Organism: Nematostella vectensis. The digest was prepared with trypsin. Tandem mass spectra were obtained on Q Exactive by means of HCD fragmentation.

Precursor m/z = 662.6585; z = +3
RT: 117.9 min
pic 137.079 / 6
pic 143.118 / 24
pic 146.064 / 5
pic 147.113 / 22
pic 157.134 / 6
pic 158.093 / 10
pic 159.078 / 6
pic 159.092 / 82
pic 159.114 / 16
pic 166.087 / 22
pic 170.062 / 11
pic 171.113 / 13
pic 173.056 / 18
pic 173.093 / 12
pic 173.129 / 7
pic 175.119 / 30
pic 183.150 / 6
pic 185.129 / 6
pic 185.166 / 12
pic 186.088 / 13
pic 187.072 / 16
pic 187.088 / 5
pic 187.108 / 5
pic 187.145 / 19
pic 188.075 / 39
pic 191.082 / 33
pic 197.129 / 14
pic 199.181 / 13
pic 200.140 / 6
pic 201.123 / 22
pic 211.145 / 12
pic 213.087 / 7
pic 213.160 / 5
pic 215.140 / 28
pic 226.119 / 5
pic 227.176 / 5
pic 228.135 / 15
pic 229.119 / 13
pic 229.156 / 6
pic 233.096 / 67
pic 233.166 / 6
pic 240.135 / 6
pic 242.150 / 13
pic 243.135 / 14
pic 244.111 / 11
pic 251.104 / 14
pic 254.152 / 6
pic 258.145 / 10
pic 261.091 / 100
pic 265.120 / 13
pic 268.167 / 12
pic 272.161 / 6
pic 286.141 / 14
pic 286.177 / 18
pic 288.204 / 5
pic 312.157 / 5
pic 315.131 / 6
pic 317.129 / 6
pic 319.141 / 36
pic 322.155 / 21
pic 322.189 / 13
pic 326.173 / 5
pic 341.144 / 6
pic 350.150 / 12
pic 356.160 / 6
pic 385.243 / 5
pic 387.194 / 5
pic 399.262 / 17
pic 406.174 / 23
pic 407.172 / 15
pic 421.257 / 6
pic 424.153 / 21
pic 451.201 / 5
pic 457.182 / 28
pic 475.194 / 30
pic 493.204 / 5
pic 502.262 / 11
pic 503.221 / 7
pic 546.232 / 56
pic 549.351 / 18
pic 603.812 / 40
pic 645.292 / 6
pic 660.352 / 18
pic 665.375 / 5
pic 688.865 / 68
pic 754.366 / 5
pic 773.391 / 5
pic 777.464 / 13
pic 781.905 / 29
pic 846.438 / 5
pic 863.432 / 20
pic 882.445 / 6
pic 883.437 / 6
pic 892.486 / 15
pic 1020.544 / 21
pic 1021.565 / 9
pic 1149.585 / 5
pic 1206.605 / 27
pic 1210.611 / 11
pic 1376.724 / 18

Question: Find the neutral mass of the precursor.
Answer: It comes to 1984.954 Da, via (m/z − 1.00728) × 3.

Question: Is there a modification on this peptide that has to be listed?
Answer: No modification to report.

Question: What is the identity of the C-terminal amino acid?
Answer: R, that is, arginine.

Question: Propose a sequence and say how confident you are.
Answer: MEYWGLGEQDLDKVFR 99%

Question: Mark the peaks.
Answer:
m/z 158.093: y1-NH3
m/z 159.092: immonium W
m/z 175.119: y1
m/z 228.135: GLG internal
m/z 233.096: a2
m/z 261.091: b2
m/z 315.131: GEQ internal
m/z 322.189: y2
m/z 407.172: YWG internal
m/z 421.257: y3
m/z 424.153: b3
m/z 502.262: y8-NH3(2+)
m/z 549.351: y4
m/z 603.812: y10(2+)
m/z 660.352: y11(2+)
m/z 688.865: y12(2+)
m/z 773.391: y13-NH3(2+)
m/z 777.464: y6
m/z 781.905: y13(2+)
m/z 863.432: y14(2+)
m/z 892.486: y7
m/z 1020.544: y8
m/z 1149.585: y9
m/z 1206.605: y10
m/z 1376.724: y12